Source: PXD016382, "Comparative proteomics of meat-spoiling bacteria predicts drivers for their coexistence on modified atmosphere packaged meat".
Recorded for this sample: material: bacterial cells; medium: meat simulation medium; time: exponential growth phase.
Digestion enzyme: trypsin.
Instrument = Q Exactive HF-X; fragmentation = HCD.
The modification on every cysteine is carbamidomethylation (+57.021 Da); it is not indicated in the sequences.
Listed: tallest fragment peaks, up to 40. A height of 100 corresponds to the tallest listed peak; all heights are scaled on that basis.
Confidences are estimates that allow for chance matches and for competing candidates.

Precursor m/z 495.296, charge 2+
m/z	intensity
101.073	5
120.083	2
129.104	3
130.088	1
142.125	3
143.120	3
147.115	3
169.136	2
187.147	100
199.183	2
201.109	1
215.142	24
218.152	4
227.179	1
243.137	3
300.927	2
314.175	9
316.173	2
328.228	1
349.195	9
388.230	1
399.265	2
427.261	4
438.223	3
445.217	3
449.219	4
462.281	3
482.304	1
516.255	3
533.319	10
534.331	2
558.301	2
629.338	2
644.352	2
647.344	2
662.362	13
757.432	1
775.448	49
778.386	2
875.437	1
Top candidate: TILEALMAK
Confidence: 99%
Chemical formula: C44H80N10O13S | Share of listed intensity explained: 86% | Backbone bonds with an ion: 7 of 8 | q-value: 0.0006 | Protein: NAD(P)/FAD-dependent oxidoreductase (RAK27_01100, A0AAW9JRN5) | Position in protein: 112-120 | Neutral mass: 988.577 Da
Identified fragments:
* 129.104 = y1-H2O+
* 130.088 = y1-NH3+
* 147.115 = y1+
* 187.147 = a2+
* 199.183 = internal-IL-CO
* 215.142 = b2+
* 218.152 = y2+
* 227.179 = internal-IL
* 243.137 = internal-LE
* 314.175 = internal-LEA
* 316.173 = internal-ALM
* 328.228 = b3+
* 349.195 = y3+
* 388.230 = y7++
* 427.261 = internal-ILEA
* 445.217 = internal-EALM
* 462.281 = y4+
* 533.319 = y5+
* 644.352 = y6-H2O+
* 662.362 = y6+
* 757.432 = y7-H2O+
* 775.448 = y7+